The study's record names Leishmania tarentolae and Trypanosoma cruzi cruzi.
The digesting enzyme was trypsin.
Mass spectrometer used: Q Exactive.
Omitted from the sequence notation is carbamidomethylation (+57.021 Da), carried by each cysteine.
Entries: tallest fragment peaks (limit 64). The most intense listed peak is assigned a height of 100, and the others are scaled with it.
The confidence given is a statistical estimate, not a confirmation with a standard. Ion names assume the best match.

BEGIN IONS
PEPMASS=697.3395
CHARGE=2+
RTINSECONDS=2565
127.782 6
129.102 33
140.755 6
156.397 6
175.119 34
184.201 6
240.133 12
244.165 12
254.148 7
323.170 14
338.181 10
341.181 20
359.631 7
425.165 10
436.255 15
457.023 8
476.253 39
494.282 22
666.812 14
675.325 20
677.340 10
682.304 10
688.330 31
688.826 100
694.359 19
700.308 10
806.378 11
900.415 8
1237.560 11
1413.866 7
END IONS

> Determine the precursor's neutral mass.
A neutral mass of 1392.664 Da follows from (m/z − 1.00728) × 2.

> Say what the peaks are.
175.119	y1
338.181	y2
494.282	y3
694.359	y5
476.253	y7(2+)
700.308	b6
677.340	y5-NH3
806.378	y6-NH3
425.165	b4-H2O
682.304	b6-H2O
688.330	p-H2O(2+)
688.826	p-NH3(2+)

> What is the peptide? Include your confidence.
[Gln->pyro-Glu]-QTTEKEAERYR
Confidence: high
Not ruled out: nothing close

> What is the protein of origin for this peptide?
Uncharacterized protein (C3747_110g63, A0A2V2WDT7, Trypanosoma cruzi), residues 54 to 64 (other genes whose proteins hold it: 2).

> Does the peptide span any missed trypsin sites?
Missed cleavage count: 2; located after K5 and R9.

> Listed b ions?
b6.